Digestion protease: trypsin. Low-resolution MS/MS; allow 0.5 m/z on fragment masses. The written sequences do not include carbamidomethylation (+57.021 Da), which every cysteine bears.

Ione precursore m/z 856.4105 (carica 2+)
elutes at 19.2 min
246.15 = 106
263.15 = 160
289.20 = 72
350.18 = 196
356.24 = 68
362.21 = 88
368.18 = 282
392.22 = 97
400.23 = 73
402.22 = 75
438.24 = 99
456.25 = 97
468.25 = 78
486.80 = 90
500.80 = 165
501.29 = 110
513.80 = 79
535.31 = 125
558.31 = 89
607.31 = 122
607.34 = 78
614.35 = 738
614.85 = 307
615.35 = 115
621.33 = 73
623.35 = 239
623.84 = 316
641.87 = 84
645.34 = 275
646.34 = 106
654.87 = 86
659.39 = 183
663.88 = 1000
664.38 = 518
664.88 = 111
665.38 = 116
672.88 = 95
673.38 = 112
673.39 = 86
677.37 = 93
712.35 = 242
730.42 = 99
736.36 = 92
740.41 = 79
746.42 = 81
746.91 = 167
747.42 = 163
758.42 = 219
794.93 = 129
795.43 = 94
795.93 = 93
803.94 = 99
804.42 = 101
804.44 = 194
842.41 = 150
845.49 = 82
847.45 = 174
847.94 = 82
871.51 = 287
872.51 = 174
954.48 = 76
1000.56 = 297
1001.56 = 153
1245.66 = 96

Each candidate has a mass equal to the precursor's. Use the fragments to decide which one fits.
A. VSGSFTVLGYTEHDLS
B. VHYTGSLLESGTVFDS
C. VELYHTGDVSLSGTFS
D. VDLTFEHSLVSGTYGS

Option B: VHYTGSLLESGTVFDS. b and y ions that find a matching peak: 2 for A, 16 for B, 4 for C and 4 for D.

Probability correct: 0.99
Assignments: [(368.18, "y3"), (712.35, "y7"), (954.48, "y9"), (400.23, "b3"), (501.29, "b4"), (558.31, "b5"), (645.34, "b6"), (758.42, "b7"), (871.51, "b8"), (1000.56, "b9"), (1245.66, "b12"), (350.18, "y3-H2O"), (607.31, "y6-H2O"), (740.41, "b7-H2O"), (614.35, "b12-H2O^2+"), (663.88, "b13-H2O^2+"), (730.42, "a7"), (847.45, "precursor-H2O^2+"), (646.34, "b6 isotope"), (872.51, "b8 isotope"), (1001.56, "b9 isotope")]